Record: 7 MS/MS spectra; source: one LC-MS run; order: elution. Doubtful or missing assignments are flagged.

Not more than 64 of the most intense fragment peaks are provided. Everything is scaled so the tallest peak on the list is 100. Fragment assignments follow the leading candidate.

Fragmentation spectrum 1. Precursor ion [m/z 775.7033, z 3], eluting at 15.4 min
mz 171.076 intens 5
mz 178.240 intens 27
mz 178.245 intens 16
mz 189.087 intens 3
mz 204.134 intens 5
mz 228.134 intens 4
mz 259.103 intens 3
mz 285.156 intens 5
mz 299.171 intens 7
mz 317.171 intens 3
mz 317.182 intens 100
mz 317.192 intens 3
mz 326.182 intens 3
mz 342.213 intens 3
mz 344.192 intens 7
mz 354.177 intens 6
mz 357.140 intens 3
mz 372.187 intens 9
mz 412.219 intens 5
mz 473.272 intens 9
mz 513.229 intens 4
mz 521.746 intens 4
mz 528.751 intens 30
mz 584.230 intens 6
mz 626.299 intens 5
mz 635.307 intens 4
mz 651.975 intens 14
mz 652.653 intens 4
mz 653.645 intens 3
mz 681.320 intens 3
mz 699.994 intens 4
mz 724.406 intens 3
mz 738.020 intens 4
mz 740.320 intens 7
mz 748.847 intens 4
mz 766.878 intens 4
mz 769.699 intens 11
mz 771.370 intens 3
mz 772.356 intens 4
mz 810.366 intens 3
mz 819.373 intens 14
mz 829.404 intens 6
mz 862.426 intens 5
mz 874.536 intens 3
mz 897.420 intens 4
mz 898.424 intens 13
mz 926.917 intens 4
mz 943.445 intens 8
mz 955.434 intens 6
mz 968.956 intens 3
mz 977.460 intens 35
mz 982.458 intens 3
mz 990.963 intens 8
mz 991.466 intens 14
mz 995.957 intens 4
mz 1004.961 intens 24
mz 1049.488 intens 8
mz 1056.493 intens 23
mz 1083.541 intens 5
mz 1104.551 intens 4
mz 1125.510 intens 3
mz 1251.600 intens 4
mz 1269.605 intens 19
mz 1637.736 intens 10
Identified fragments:
y2 +GK: 204.134
y3 +P[Oxidation]: 317.182
y5 +GV: 473.272
y9: 829.404
y11 +GG: 943.445
y12 +P[Oxidation]: 1056.493
y12++: 528.751
y21++: 977.460
y23++ +GS: 1049.488
y23+++: 699.994
b3 +GGL: 228.134
b4 +G: 285.156
b5 +S: 372.187
b12: 1083.541
b14 +GE: 1269.605
b14++: 635.307
b17++ +P[Oxidation]GG: 748.847
b21++: 926.917
b23++ +GV: 1004.961
y3-H2O: 299.171
b5-H2O: 354.177
b14-H2O: 1251.600
b14-H2O++: 626.299
b23-H2O++: 995.957
a5: 344.192
p-H2O+++: 769.699
int. P[Oxidation]G: 171.076
int. GEP[Oxidation]G: 357.140
int. P[Oxidation]GP[Oxidation]K: 412.219
int. P[Oxidation]GADGV: 513.229
Sequence: GGLGSP[Oxidation]GP[Oxidation]KGDKGEP[Oxidation]GGP[Oxidation]GADGVP[Oxidation]GK
Confidence: 35%
Could also be: n/a

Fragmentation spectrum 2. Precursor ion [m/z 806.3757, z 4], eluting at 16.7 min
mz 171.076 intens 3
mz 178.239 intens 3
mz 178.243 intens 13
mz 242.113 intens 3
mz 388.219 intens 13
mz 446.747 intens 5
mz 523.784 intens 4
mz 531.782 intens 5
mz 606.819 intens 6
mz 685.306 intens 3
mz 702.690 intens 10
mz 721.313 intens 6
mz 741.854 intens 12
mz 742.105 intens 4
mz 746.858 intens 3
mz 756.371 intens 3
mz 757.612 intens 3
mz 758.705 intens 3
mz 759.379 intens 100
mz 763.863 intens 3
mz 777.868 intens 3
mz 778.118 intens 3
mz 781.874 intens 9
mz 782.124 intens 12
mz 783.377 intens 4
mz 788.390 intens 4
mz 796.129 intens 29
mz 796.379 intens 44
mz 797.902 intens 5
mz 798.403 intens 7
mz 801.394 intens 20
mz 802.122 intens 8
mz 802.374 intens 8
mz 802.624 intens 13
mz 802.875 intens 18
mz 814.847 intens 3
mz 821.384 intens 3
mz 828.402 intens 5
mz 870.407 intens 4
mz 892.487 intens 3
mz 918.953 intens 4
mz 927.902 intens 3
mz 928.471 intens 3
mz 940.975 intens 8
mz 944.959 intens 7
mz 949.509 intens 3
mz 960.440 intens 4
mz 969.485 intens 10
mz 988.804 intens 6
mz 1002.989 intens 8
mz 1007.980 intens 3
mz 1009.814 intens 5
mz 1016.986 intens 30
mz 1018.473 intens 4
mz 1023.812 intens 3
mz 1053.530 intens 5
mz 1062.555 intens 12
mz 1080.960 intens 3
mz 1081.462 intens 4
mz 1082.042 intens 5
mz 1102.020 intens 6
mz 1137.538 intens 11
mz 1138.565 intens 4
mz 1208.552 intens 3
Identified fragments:
y4: 388.219
y10: 892.487
y10++: 446.747
y11 +G: 949.509
y12 +P[Oxidation]: 1062.555
y12++: 531.782
y18++: 797.902
b18++: 814.847
b24++: 1080.960
p-NH3++++: 802.122
y18++ isotope: 798.403
p-NH3++++ isotope: 802.374
p-NH3++++ 2nd isotope: 802.624
p-NH3++++ 3rd isotope: 802.875
b24++ isotope: 1081.462
Sequence: DGSP[Oxidation]GGKGDRGENGSP[Oxidation]GAPGAP[Oxidation]GHP[Oxidation]GPPGPVGP[Oxidation]AGK
Confidence: 15%
Could also be: DGSP[Oxidation]GGKGDRGENGSP[Oxidation]GAP[Oxidation]GAPGHP[Oxidation]GPPGPVGP[Oxidation]AGK, 10%; DGSP[Oxidation]GGKGDRGENGSP[Oxidation]GAPGAP[Oxidation]GHP[Oxidation]GPP[Oxidation]GPVGPAGK, 10%

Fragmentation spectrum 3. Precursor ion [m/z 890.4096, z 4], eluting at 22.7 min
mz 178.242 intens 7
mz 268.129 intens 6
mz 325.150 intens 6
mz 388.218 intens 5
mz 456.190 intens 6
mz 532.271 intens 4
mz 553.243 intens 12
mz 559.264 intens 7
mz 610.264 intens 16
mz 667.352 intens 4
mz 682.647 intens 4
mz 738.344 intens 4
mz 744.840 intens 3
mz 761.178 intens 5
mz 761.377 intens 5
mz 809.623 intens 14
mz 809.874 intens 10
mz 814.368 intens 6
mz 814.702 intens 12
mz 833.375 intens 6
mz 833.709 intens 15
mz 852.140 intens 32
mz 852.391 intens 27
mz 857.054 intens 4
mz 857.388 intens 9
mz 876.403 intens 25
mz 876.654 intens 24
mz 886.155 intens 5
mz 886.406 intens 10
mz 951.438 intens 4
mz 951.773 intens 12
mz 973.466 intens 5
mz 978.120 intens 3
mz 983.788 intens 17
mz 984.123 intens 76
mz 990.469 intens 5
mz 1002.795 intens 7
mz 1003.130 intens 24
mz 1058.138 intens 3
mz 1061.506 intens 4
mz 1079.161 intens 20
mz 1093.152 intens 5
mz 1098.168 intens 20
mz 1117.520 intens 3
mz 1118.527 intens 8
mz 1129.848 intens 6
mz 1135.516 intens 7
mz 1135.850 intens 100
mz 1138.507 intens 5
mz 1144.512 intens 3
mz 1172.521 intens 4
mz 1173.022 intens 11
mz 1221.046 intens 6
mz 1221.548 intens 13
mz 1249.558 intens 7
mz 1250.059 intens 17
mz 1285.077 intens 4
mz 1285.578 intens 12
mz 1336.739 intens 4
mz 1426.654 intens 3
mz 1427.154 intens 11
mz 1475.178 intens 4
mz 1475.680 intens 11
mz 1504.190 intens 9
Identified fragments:
y4: 388.218
y6 +GS: 532.271
y10: 973.466
y12 +GS: 1117.520
y12++: 559.264
y25++: 1172.521
y26++ +P: 1221.046
y26+++: 814.368
y27++ +G: 1249.558
y27+++: 833.375
y28++ +A: 1285.077
y28+++: 857.054
y31++ +P[Oxidation]GL: 1426.654
y31+++: 951.438
y32++ +P: 1475.178
y32+++: 983.788
y33+++ +G: 1002.795
y37+++: 1135.516
b3 +GPP[Oxidation]: 268.129
b4 +G: 325.150
b6 +PM: 553.243
b7 +G: 610.264
b11: 990.469
b12 +A: 1061.506
b13 +G: 1118.527
b27++: 1221.548
b28++ +G: 1250.059
p-NH3++++: 886.155
int. P[Oxidation]GPMG: 456.190
y26+++ isotope: 814.702
y27+++ isotope: 833.709
y28+++ isotope: 857.388
p-NH3++++ isotope: 886.406
y31+++ isotope: 951.773
y33+++ isotope: 1003.130
y25++ isotope: 1173.022
y28++ isotope: 1285.578
y31++ isotope: 1427.154
y32++ isotope: 1475.680
Sequence: GPP[Oxidation]GPMGPP[Oxidation]GLAGPP[Oxidation]GESGREGAP[Oxidation]GAEGSP[Oxidation]GRDGSP[Oxidation]GAK
Confidence: 35%
Could also be: n/a

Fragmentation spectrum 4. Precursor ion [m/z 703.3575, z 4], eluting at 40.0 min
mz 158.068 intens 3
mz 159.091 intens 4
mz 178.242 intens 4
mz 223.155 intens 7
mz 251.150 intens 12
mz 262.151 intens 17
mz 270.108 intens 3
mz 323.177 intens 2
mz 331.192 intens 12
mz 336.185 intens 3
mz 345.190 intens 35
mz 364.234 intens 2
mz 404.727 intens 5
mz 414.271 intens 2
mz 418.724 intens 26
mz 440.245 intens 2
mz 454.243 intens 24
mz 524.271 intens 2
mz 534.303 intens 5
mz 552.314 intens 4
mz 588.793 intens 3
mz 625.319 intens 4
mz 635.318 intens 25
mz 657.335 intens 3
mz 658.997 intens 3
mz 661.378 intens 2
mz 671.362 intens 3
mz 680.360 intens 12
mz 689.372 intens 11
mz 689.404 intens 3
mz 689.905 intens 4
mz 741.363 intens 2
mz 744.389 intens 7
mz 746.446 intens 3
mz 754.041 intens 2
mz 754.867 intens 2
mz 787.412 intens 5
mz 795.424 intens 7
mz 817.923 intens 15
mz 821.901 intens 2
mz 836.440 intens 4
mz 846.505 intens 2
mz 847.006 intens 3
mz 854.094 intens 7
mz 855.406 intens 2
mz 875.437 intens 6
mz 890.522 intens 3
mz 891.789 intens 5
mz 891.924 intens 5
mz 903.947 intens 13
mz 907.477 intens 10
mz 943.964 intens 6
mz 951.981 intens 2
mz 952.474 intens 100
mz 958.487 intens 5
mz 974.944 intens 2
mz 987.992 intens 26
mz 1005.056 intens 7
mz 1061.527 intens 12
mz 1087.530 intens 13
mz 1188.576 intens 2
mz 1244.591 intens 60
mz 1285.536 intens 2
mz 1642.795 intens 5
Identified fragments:
y2 +SR: 262.151
y12++: 680.360
y13++ +Q: 744.389
y14++ +F: 817.923
y15++ +D: 875.437
y16++ +G: 903.947
y17++ +P: 952.474
y17+++: 635.318
y18++ +A: 987.992
y18+++: 658.997
y19++ +F: 1061.527
y23+++: 854.094
y24+++ +L: 891.789
b2 +HL: 251.150
b3 +I: 364.234
b5 +ST: 552.314
b6 +H: 689.372
b6++: 345.190
b7 +F: 836.440
b7++: 418.724
b8 +A: 907.477
b8++: 454.243
b11++ +PGD: 588.793
b14++ +FQG: 754.867
y6-NH3: 741.363
y7-NH3: 855.406
y17-NH3++: 943.964
b5-H2O: 534.303
b6-H2O: 671.362
b6-H2O++: 336.185
a2: 223.155
a6: 661.378
int. PGD: 270.108
Sequence: HLISTHFAPGDFQGFALVNPQRN[Deamidated]SR
Confidence: 95%
Could also be: n/a
Molecular formula: C126H188N38O36 | Theoretical neutral mass: 2809.4048 Da | Cleavages seen: 14 of 24

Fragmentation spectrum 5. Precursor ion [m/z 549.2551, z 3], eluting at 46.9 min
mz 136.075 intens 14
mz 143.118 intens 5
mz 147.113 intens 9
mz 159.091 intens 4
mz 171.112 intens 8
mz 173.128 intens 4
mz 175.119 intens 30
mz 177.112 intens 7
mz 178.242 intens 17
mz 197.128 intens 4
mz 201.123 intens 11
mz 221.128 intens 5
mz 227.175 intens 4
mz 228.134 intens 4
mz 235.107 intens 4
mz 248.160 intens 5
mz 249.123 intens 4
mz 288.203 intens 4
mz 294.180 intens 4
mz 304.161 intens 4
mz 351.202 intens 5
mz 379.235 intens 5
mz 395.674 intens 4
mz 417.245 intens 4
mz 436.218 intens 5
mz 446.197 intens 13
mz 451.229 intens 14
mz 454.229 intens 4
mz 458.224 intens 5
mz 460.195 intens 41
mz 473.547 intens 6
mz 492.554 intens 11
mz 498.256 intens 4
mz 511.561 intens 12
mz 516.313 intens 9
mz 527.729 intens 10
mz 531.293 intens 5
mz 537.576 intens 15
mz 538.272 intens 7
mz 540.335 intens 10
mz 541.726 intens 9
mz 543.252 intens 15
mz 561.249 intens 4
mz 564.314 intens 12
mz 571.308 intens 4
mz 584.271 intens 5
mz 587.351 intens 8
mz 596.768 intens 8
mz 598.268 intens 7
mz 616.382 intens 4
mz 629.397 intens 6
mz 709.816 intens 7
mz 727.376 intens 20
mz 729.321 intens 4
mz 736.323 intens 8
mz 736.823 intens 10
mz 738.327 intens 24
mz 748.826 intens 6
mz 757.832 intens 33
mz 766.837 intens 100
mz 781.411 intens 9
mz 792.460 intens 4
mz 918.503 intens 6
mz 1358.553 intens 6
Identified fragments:
y1 +R: 175.119
y2 +E: 304.161
y3 +F: 451.229
y4 +L: 564.314
y5 +Y: 727.376
y9++: 561.249
y10++ +A: 596.768
y12++ +PE: 709.816
y12+++: 473.547
y13++ +G: 738.327
y13+++: 492.554
y14++ +G: 766.837
y14+++: 511.561
b2 +LG: 171.112
b3 +G: 228.134
b5 +PE: 454.229
y13-H2O++: 729.321
y14-H2O++: 757.832
b5-H2O: 436.218
a2: 143.118
p-H2O+++: 543.252
immonium Y: 136.075
Sequence: LGGPEAGLGEYLFER + a calcium ion in place of two protons (+37.947 Da) (site open)
Confidence: 90%
Could also be: n/a

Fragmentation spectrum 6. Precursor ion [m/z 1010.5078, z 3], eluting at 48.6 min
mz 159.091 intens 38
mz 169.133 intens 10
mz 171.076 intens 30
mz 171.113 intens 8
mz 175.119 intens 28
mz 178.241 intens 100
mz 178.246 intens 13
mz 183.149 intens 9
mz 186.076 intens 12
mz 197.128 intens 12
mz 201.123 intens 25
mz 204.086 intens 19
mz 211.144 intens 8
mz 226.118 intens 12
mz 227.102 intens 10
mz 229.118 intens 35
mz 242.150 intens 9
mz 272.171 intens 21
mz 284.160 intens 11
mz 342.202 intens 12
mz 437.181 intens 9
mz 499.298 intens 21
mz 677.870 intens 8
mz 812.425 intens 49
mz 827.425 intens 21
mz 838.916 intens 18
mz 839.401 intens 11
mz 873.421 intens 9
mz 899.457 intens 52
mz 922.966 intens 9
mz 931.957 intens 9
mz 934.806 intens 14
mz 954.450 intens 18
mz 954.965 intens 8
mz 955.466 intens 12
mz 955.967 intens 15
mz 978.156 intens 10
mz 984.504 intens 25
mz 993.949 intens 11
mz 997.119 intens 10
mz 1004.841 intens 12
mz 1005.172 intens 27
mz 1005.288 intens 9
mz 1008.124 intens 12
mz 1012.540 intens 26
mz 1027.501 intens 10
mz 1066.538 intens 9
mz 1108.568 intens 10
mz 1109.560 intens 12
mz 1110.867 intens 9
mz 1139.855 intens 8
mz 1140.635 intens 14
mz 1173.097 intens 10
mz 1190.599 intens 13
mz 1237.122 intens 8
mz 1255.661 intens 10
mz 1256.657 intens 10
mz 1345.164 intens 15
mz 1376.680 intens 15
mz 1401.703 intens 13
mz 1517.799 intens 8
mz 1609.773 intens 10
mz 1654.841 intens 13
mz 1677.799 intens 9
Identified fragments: none made
Sequence: not identified

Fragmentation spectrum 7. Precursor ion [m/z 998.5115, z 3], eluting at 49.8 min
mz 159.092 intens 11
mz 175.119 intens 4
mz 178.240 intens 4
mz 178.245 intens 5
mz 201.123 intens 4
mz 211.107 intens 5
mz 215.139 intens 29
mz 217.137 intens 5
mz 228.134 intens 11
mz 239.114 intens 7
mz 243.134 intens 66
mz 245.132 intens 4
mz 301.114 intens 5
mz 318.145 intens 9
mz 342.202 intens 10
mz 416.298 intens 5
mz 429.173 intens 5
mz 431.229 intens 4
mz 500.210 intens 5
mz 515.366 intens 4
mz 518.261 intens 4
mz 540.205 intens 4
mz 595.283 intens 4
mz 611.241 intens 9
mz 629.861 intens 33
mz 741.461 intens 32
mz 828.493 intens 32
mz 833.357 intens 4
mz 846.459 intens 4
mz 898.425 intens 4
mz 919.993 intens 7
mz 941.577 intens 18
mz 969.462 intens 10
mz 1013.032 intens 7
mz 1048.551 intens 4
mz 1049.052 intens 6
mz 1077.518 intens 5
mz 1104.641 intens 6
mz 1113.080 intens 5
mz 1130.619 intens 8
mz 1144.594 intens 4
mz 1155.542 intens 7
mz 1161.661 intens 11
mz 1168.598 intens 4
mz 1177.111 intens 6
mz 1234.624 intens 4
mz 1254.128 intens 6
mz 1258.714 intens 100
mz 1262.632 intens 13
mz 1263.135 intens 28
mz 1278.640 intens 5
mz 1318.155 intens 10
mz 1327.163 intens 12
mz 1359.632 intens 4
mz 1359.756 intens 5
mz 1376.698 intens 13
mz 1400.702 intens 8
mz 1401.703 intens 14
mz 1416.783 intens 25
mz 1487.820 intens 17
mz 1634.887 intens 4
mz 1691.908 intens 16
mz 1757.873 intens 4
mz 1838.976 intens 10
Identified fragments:
y3 +LRK: 416.298
y4 +V: 515.366
y6 +PE: 741.461
y7 +S: 828.493
y8 +L: 941.577
y9 +Y: 1104.641
y10 +G: 1161.661
y11 +P: 1258.714
y11++: 629.861
y12 +T: 1359.756
y13 +G: 1416.783
y14 +A: 1487.820
y15 +F: 1634.887
y16 +G: 1691.908
y16++: 846.459
y17 +F: 1838.976
y17++: 919.993
y18++ +W: 1013.032
y19++ +A: 1048.551
y23++: 1262.632
b2 +IE: 243.134
b3 +V: 342.202
b8: 898.425
b9 +A: 969.462
b10 +W: 1155.542
b12 +FG: 1359.632
y23-NH3++: 1254.128
y24-NH3++: 1318.155
a2: 215.139
int. LS: 201.123
int. VQ: 228.134
int. QGD: 301.114
int. PGY: 318.145
int. QGDQ: 429.173
int. PGYL: 431.229
int. PGYLS: 518.261
immonium W: 159.092
y19++ isotope: 1049.052
y23++ isotope: 1263.135
Sequence: IEVQGDQQAWFGFAGTPGYLSPEVLRK
Confidence: 99%
Could also be: n/a
Molecular formula: C138H205N35O40 | Theoretical neutral mass: 2992.5083 Da | Cleavages seen: 19 of 26 | Termini: one end was not made by the enzyme

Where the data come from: The sample derives from Homo sapiens. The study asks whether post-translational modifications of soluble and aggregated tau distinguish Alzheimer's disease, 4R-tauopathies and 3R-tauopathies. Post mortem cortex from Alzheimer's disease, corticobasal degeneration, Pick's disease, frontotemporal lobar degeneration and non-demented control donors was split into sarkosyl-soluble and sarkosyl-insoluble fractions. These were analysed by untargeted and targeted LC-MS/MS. Sarkosyl fractionation of cortex; soluble tau immunoprecipitated (HJ8.7), insoluble pellet urea-solubilised; trypsin digestion; nanoLC C18, Orbitrap Fusion Lumos, DDA HCD for PTMs and SureQuant PRM with AQUA peptides for isoforms. Sample details: material: post mortem brain cortex. Protease used: trypsin. For these measurements the instrument was Orbitrap Fusion Lumos and fragmentation was done by HCD.